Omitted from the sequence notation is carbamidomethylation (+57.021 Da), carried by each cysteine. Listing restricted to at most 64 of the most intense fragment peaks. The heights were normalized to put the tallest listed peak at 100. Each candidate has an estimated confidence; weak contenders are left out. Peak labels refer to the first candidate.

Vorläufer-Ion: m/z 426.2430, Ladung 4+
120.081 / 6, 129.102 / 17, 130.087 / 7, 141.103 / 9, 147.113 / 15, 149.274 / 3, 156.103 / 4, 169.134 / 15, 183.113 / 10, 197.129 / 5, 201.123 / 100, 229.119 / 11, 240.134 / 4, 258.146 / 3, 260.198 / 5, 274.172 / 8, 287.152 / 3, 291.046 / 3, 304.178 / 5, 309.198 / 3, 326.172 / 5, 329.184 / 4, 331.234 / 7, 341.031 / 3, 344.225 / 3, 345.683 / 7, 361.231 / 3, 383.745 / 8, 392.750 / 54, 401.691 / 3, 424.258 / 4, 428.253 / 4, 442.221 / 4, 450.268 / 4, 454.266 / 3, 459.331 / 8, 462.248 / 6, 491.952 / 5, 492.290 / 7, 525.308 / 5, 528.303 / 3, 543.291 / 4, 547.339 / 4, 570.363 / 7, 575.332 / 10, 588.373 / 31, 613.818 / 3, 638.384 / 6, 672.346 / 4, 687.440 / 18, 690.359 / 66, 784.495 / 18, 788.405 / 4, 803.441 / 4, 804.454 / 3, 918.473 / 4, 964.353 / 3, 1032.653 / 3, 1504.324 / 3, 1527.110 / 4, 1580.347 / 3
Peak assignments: y1 at 147.113 | y2 at 260.198 | y3 at 331.234 | y4 at 459.331 | y5 at 588.373 | y6 at 687.440 | y6(2+) at 344.225 | y7 at 784.495 | y7(2+) at 392.750 | y8(2+) at 450.268 | y13(3+) at 491.952 | b2 at 229.119 | b6 at 690.359 | b6(2+) at 345.683 | b7 at 803.441 | b8 at 918.473 | y1-H2O at 129.102 | y1-NH3 at 130.087 | y5-H2O at 570.363 | y7-H2O(2+) at 383.745 | b6-H2O at 672.346 | a2 at 201.123 | int PV-CO at 169.134 | int PV at 197.129 | int EK-H2O at 240.134 | int EK at 258.146 | int FR at 304.178 | int LDP at 326.172 | int EKA at 329.184 | int VEKA at 428.253 | int PVEK at 454.266 | int FRGT at 462.248 | int PVEKA at 525.308 | int PVEKAL at 638.384 | immonium F at 120.081 | y13(3+) M+1 at 492.290
Putative peptide: DLFRGTLDPVEKALK
Match probability: 0.99
Modified residues: none; Elemental formula: C77H128N20O23; Calculated monoisotopic mass: 1700.9461 Da; Bonds covered: 10 of 14; Order taken from the database: D1-L2, F3-T6

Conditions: The analysed material came from Trichoplusia ni. Protein digestion was performed with Asp-N. Which instrument and fragmentation? Orbitrap Exploris 480 and HCD.